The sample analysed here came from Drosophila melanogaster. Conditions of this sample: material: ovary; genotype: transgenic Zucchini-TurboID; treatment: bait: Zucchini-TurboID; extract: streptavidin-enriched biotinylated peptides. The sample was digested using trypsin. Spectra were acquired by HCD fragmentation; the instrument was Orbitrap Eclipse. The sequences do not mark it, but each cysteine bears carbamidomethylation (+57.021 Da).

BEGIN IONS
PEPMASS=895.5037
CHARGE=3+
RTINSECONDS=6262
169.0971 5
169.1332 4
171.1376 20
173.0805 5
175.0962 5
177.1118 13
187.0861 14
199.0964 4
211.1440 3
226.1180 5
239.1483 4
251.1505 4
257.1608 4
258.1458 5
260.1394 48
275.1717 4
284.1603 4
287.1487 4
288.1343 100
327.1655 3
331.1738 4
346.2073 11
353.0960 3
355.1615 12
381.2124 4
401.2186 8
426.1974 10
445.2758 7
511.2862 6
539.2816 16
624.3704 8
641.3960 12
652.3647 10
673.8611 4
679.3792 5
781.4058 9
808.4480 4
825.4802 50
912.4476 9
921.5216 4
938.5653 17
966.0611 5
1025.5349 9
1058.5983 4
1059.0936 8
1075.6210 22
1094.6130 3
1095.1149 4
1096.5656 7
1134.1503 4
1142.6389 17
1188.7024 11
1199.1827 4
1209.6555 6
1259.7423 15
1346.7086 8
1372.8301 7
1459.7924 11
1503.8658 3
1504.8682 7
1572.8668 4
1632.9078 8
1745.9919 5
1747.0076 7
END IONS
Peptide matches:
- TWLPAGEALLQ[Deamidated]MIAIHLPSPVVAQK, 98%
Modifications: deamidation on Q11
Calculated mass: 2683.4771 Da
Mass error: +4.5 ppm
Bond coverage: 16 of 24
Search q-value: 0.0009
Protein match: Eukaryotic translation elongation factor 2 (eEF2, P13060)
Organism: Drosophila melanogaster
Order not shown by the fragments: T1-W2, P4-A5, G6-L9, P18-S19, P20-V21, Q24-K25
What each peak is: 169.0971 -> int PA | 211.1440 -> int LP | 226.1180 -> int PAG | 251.1505 -> int IH | 257.1608 -> y2-18 | 258.1458 -> y2-17 | 260.1394 -> a2 | 275.1717 -> y2 | 284.1603 -> int SPV | 288.1343 -> b2 | 346.2073 -> y3 | 355.1615 -> int PAGE | 381.2124 -> int PSPV | 401.2186 -> b3 | 426.1974 -> int PAGEA | 445.2758 -> y4 | 539.2816 -> int PAGEAL | 624.3704 -> y6-17 | 641.3960 -> y6 | 808.4480 -> y8-17 | 825.4802 -> y8 | 921.5216 -> y17-17(2+) | 938.5653 -> y9 | 1058.5983 -> y20(2+) | 1059.0936 -> y20(2+) iso1 | 1075.6210 -> y10 | 1142.6389 -> y22(2+) | 1188.7024 -> y11 | 1199.1827 -> y23(2+) | 1259.7423 -> y12 | 1372.8301 -> y13 | 1503.8658 -> y14 | 1632.9078 -> y15 | 1745.9919 -> y16 | 1747.0076 -> y16 iso1